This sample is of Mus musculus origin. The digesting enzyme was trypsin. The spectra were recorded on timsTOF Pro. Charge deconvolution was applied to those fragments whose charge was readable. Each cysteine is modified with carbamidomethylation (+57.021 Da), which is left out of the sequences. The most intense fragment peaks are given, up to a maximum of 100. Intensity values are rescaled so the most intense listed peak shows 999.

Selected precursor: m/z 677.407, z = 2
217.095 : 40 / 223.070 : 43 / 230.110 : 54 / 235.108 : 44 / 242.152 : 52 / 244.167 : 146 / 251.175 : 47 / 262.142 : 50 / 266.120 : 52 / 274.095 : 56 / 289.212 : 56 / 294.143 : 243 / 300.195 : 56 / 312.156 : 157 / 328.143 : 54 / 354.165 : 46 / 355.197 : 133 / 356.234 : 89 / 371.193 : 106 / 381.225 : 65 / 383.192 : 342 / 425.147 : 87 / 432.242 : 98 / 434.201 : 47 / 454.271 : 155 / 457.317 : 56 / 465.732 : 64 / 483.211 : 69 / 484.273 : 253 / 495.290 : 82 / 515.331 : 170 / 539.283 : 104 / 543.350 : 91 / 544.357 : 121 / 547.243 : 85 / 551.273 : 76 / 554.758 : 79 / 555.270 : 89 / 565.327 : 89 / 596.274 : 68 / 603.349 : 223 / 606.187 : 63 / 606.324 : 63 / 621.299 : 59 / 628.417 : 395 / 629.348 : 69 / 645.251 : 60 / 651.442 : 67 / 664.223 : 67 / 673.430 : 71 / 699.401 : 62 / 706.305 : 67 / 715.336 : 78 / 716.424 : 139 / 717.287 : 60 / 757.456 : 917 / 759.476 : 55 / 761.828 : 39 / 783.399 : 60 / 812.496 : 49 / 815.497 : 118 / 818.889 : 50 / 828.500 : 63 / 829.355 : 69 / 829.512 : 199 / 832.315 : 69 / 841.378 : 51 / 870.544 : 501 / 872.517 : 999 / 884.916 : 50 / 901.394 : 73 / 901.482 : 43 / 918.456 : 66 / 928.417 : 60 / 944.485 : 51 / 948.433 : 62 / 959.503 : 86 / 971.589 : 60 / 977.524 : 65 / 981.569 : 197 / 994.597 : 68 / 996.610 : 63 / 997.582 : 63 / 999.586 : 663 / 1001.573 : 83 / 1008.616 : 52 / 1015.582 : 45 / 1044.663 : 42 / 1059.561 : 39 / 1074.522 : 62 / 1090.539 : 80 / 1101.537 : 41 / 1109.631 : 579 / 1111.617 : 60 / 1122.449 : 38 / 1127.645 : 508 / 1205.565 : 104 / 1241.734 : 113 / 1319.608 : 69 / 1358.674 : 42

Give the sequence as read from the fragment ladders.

For precursor m/z 677.407 and charge 2+: neutral mass 1352.799 Da.

y fragments, read from the C-terminus, starting with one water and one proton (19.018):
y? 515.331: +496.313 = an unread stretch
y? 628.417: +113.086 = L/I
y? 757.456: +129.039 = E
y? 870.544: +113.088 = L/I
y? 999.586: +129.042 = E
y? 1127.645: +128.059 = Q
From the end of the y ladder to the whole peptide (MH+): 226.16 = perhaps L/I + L/I

Partial sequence: (226.16 Da)QELEL(496.313 Da). L = Leu or Ile.

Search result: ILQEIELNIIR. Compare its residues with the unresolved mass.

IL weighs 226.168, for the gap of 226.16.
NIIR weighs 496.312, for the gap of 496.313.
Its calculated mass is 1352.803 Da, and the precursor gives 1352.799.

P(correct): 99%
Annotated peaks:
371.193  internal LQE
484.273  b4
515.331  y4
628.417  y5
757.456  y6
870.544  y7
981.569  y8-H2O
999.586  y8
1109.631  y9-H2O
1127.645  y9